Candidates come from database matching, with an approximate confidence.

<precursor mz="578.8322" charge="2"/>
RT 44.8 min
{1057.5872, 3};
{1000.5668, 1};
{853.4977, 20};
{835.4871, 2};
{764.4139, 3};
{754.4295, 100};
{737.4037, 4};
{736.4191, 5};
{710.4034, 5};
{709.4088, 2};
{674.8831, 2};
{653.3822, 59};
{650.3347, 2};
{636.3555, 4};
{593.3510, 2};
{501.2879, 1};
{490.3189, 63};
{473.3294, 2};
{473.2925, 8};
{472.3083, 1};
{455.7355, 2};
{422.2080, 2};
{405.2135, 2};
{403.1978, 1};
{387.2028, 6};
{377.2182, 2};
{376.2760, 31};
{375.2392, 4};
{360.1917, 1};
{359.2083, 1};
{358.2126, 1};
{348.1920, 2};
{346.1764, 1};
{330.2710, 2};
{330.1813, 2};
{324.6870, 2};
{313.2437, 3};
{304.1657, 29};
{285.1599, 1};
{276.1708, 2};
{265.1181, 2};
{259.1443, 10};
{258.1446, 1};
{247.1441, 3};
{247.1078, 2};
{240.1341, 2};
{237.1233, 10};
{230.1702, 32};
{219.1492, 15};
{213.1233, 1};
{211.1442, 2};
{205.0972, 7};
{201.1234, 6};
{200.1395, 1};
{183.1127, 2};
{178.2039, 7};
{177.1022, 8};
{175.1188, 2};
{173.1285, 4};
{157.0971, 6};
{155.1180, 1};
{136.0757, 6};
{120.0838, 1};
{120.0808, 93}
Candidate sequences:
1) VGFVTYNK[TMT6plex] | almost certain
Mods: a TMT 6/10/11-plex tag on K8
Elemental formula: C52[13C]4H86N11[15N]O14
Error: +0.6 ppm
Explained intensity: 87%
Bond coverage: 7 of 7
Protein's organism: Mus musculus
Neutral mass: 1155.650 Da
Residues the ladder does not order: none
Peak annotations: 120.0808 (Imm-F), 136.0757 (Imm-Y), 157.0971 (b2), 173.1285 (int VT-CO), 177.1022 (int GF-CO), 183.1127 (int VT-H2O), 201.1234 (int VT), 205.0972 (int GF), 219.1492 (int FV-CO), 230.1702 (cleaved tag), 237.1233 (int TY-CO), 247.1078 (int TY-H2O), 247.1441 (int FV), 265.1181 (int TY), 276.1708 (a3), 304.1657 (b3), 330.1813 (int FVT-H2O), 348.1920 (int FVT), 376.2760 (y1), 405.2135 (int GFVT), 472.3083 (y2-H2O), 473.2925 (y2-NH3), 490.3189 (y2), 636.3555 (y3-NH3), 653.3822 (y3), 736.4191 (y4-H2O), 737.4037 (y4-NH3), 754.4295 (y4), 835.4871 (y5-H2O), 853.4977 (y5), 1000.5668 (y6), 1057.5872 (y7)

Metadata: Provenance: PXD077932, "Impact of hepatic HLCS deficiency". The material is from Mus musculus. The sample: run type: fraction series; material: liver; genotype: Hlcs floxed; time: 24 h fasted; tmt mix: eGFP-injected control and iCre-injected Hlcs liver knockout; fraction: 3. The proteins were cleaved with trypsin. The fragmentation method was HCD, and the measurements were made on Orbitrap Fusion Lumos.